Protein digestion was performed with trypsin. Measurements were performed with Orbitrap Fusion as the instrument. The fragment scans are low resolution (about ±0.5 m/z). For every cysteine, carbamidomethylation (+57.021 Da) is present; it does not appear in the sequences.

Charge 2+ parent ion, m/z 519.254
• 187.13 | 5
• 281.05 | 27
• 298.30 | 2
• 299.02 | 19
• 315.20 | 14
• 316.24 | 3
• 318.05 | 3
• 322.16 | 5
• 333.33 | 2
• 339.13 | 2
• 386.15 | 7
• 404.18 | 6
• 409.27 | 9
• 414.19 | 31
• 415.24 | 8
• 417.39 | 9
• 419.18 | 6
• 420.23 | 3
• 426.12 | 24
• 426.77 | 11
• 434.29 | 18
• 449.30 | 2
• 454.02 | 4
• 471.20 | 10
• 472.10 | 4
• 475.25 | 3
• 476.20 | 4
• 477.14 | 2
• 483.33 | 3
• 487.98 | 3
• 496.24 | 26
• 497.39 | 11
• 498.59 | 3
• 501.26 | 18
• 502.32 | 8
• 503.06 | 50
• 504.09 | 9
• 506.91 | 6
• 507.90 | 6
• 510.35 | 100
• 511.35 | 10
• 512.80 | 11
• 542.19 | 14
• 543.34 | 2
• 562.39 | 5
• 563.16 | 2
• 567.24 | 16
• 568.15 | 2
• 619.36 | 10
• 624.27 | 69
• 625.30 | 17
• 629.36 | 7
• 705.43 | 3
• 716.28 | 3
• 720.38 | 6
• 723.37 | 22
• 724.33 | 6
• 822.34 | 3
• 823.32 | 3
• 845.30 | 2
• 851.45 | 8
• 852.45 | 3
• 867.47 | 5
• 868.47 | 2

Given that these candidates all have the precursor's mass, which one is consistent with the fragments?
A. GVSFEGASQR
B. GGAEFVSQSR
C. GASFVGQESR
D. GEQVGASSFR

D fits best. Ion types: b and y; matched: 0 for A, 5 for B, 1 for C and 15 for D.

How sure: high, 99%
Assignments:
  322.16 y2
  409.27 y3
  496.24 y4
  567.24 y5
  624.27 y6
  723.37 y7
  851.45 y8
  426.12 y8^2+
  187.13 b2
  315.20 b3
  414.19 b4
  471.20 b5
  542.19 b6
  629.36 b7
  716.28 b8
  705.43 y7-H2O
  417.39 y8-H2O^2+
  845.30 b9-H2O
  386.15 a4
  510.35 precursor-H2O^2+
  415.24 b4 M+1
  472.10 b5 M+1
  497.39 y4 M+1
  543.34 b6 M+1
  568.15 y5 M+1
  625.30 y6 M+1
  724.33 y7 M+1
  852.45 y8 M+1